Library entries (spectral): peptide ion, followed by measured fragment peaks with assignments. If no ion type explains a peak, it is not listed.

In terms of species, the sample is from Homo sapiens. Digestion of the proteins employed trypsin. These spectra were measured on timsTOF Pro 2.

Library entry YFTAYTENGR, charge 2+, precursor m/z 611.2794
283.147  155 (a2)
311.138  55 (b2)
361.662  31 (y6-NH3++)
394.174  24 (b3-H2O)
475.221  61 (y4)
558.262  28 (y5-H2O)
576.272  195 (y5)
721.328  28 (y6-H2O)
739.334  525 (y6)
792.361  17 (y7-H2O)
810.370  351 (y7)
911.417  999 (y8)
1058.478  72 (y9)
1059.488  74 (y9 13C)
Confidence: 99%

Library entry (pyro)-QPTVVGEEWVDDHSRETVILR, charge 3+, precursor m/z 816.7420
310.144  28 (b3)
381.209  65 (a4)
409.209  91 (b4)
480.284  32 (a5)
508.272  60 (b5)
565.294  35 (b6)
613.329  51 (y10++)
662.347  21 (y11-NH3++)
720.397  18 (y12++)
813.422  51 (y13++)
877.942  92 (y14++)
970.973  56 (y16++)
1020.508  84 (y17++)
1110.636  79 (y9)
1883.932  101 (y15)
1940.938  999 (y16)
2040.008  445 (y17)
2240.136  42 (y19)
Confidence: 99%

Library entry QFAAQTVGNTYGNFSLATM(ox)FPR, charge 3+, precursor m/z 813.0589
418.209  122 (b4)
419.231  226 (int(FSLA))
629.298  162 (b6-H2O)
630.299  269 (b6-NH3)
647.322  222 (b6)
667.317  757 (y5)
710.344  195 (y12++)
729.354  214 (b7-NH3)
738.355  999 (y6)
746.386  183 (b7)
787.452  141 (y7-CH4SO)
851.459  564 (y7)
917.446  320 (b9)
937.951  144 (y17-NH3++)
938.478  813 (y8)
1018.489  916 (b10)
1085.540  266 (y9)
1199.592  209 (y10)
1238.584  249 (b12)
1256.612  372 (y11)
1419.658  112 (y12)
Confidence: 99%